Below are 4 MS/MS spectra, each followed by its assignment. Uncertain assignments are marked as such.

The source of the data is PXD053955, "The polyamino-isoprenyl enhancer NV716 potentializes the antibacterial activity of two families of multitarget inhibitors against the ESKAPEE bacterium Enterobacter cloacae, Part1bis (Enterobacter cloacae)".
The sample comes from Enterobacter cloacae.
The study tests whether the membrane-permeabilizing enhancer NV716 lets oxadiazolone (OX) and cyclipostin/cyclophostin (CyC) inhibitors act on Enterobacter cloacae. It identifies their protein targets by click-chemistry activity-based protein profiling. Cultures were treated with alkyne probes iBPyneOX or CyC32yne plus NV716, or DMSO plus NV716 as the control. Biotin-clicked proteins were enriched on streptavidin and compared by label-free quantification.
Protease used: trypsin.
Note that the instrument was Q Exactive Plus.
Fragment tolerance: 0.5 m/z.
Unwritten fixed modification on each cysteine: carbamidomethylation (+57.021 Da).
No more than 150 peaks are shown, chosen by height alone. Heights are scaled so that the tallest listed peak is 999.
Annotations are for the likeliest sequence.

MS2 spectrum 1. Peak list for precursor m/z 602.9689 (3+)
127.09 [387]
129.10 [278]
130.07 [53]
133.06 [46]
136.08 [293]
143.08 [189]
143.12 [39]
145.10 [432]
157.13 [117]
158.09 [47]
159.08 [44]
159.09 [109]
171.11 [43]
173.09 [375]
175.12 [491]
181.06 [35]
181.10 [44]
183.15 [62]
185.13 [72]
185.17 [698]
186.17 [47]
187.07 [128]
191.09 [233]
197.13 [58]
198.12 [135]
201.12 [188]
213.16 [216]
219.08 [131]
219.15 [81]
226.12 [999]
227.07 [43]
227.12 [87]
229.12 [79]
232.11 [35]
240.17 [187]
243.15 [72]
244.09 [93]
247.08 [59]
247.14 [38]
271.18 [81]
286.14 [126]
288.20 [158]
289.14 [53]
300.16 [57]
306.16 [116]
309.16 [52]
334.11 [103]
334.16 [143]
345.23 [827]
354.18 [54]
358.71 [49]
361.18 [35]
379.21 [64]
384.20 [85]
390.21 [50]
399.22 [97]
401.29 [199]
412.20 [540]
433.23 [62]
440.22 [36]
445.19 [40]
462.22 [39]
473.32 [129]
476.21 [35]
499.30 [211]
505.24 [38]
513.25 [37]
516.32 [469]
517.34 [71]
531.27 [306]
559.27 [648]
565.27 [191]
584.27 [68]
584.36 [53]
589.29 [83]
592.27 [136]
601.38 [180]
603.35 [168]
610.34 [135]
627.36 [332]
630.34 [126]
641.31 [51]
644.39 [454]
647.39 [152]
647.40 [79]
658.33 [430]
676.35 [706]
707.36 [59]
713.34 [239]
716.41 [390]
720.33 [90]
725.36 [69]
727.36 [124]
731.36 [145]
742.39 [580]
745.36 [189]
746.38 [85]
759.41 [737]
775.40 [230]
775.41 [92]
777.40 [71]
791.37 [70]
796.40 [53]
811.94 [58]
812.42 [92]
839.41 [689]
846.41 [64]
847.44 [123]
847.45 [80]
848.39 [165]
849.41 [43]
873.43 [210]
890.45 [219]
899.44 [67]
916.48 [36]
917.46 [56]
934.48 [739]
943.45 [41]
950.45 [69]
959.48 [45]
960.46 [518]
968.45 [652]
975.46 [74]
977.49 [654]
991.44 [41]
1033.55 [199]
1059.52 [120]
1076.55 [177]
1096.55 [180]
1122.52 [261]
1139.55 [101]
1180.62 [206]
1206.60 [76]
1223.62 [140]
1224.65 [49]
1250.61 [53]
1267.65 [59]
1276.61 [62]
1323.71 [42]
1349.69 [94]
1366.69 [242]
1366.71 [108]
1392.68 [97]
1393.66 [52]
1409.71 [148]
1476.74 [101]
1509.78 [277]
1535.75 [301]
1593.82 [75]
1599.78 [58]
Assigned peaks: no ion series assigned
Interpretation: unknown

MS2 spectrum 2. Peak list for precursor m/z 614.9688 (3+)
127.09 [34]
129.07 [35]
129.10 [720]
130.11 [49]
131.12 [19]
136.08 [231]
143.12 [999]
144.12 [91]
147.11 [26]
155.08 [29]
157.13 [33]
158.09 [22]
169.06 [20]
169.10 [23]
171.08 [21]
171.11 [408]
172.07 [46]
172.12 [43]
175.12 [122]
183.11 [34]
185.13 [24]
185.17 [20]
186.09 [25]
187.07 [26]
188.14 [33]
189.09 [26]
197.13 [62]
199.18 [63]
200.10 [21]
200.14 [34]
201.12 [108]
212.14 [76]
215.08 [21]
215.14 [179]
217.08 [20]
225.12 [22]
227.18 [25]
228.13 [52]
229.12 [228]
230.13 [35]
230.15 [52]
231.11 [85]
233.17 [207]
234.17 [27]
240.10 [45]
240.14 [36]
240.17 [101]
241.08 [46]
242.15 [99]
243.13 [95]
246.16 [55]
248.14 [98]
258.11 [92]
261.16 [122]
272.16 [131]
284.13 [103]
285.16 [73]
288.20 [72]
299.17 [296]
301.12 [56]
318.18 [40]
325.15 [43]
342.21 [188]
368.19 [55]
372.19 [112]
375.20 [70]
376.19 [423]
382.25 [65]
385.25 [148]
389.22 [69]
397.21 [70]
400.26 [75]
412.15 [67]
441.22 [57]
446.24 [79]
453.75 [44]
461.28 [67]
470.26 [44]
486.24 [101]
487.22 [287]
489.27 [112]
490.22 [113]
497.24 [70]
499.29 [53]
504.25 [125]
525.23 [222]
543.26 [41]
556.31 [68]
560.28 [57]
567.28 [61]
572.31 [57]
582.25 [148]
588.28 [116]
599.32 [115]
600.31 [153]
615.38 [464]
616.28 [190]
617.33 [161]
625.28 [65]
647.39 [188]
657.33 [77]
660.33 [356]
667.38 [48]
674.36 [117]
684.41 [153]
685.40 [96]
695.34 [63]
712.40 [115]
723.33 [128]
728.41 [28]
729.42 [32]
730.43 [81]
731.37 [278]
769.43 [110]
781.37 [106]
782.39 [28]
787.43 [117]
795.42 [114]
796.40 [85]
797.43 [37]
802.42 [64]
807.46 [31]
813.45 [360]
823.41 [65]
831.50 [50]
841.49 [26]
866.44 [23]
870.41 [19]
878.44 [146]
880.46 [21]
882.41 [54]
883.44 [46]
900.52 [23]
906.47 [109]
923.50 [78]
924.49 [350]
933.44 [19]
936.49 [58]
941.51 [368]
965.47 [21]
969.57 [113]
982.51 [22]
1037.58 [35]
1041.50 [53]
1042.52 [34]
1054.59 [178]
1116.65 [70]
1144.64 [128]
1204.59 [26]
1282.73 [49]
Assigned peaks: y1 +R (175.12); y2 +A (246.16); y3 +E (375.20); y4 +D (490.22); y6 +GI (660.33); y7 +A (731.37); y8 +F (878.44); y9 +Y (1041.50); y10 +Y (1204.59); b4 (397.21); b7 +ELY (802.42); b8 +Y (965.47); y2-NH3 (229.12); b2-H2O (225.12); a2 (215.14); imm Y (136.08); y9 M+1 (1042.52)
Interpretation: LEPGELYYFAGIDEAR, probability 90%
Modifications: none
Chemical formula: C85H123N19O27
Bonds covered: 10 of 15

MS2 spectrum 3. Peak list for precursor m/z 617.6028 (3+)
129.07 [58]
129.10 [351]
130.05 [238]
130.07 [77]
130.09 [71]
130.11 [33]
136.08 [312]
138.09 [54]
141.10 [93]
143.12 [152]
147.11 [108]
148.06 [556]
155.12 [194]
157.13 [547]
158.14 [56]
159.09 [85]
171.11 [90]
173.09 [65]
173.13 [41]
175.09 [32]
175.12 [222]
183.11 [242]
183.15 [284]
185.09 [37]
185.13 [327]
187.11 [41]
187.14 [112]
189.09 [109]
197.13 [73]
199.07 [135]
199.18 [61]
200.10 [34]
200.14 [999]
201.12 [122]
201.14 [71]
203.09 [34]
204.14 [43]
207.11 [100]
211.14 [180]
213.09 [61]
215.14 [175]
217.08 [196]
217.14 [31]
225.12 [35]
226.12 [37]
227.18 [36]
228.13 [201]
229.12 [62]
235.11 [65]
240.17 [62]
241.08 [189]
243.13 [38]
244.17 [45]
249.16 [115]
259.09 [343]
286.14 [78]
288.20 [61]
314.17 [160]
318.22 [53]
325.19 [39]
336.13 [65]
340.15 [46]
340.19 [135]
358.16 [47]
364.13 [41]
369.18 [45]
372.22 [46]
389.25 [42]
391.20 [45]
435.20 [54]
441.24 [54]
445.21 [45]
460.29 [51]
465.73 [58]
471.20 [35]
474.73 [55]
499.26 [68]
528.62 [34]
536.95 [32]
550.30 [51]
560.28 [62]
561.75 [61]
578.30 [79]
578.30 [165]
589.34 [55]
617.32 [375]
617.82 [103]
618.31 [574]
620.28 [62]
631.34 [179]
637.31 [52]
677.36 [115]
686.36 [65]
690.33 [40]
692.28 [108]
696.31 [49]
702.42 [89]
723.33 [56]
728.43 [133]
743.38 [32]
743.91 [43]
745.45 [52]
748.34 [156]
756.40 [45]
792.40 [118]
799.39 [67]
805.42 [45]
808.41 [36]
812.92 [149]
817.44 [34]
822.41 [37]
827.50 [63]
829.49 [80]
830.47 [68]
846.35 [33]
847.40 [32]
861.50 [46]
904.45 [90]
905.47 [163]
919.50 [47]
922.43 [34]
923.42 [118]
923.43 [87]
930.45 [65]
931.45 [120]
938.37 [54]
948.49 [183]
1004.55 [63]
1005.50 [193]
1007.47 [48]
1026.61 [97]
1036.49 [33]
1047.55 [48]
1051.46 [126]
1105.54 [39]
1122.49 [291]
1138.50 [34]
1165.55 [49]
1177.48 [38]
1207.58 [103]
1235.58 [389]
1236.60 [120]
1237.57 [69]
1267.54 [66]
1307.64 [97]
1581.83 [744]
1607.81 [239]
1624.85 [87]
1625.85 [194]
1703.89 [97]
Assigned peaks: no ion series assigned
Interpretation: no reliable match

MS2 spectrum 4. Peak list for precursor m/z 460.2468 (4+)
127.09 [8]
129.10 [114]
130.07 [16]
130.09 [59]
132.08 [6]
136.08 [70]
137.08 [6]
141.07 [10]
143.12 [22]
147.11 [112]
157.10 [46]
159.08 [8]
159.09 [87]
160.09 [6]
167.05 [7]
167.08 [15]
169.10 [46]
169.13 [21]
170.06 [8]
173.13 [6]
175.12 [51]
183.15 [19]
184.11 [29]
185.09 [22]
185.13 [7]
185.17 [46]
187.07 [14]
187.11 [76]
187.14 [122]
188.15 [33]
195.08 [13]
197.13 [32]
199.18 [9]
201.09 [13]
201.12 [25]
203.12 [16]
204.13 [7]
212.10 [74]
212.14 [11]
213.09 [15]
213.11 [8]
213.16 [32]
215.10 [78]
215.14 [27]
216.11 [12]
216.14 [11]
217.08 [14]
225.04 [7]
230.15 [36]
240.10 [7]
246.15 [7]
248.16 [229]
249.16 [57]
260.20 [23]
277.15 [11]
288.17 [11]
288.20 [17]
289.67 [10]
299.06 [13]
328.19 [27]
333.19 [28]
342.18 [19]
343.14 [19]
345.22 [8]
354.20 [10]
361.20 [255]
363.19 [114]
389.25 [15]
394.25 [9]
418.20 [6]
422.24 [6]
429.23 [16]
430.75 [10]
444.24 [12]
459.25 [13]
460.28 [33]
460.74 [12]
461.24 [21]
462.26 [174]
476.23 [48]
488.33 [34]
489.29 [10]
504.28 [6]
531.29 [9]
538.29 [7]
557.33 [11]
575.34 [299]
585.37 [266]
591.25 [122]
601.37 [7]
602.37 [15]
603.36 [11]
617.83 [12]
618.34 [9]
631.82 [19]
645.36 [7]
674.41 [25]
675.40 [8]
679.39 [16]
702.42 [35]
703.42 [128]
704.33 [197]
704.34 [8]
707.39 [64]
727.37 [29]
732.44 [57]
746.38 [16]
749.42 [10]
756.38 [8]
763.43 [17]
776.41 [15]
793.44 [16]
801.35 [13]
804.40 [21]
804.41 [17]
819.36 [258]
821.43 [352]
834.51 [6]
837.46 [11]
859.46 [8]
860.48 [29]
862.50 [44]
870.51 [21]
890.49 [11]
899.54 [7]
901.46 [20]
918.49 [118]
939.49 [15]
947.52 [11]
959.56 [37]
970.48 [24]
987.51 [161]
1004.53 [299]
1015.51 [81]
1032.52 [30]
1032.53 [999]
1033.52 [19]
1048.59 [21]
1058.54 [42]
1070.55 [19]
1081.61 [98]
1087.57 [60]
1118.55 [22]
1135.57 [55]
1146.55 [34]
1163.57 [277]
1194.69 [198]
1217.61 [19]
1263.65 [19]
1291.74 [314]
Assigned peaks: no ion series assigned
Interpretation: no reliable match